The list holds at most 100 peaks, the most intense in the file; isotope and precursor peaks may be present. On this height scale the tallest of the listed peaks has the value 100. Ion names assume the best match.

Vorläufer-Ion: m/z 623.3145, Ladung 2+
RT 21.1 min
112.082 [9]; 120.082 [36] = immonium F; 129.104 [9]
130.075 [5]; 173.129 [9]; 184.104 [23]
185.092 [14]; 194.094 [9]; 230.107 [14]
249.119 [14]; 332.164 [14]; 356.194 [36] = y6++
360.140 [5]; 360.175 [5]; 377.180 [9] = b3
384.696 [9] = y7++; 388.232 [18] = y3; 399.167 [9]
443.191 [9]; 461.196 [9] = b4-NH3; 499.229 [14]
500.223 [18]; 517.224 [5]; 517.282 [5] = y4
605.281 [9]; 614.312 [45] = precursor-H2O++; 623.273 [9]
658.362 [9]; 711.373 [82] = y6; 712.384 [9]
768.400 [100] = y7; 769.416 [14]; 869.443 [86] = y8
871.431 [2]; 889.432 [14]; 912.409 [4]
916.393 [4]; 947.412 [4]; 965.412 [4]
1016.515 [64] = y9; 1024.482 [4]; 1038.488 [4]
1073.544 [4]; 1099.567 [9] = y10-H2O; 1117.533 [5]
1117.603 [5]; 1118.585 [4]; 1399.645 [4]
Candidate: QTFTGPPENVR
Certainty: very high
Other possibilities: none close
Precursor mass error: -0.4 ppm
Intensity explained: 64%
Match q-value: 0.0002
From protein: Eukaryotic translation initiation factor 3 subunit C (LOC101499912, A0A1S2X990)
Location: 676-686

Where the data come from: The biological material was derived from Cicer arietinum. Recorded for this sample: material: seed; extract: TiO2 phosphopeptide enrichment. Cleavage enzyme: trypsin. Data were collected on TripleTOF 6600.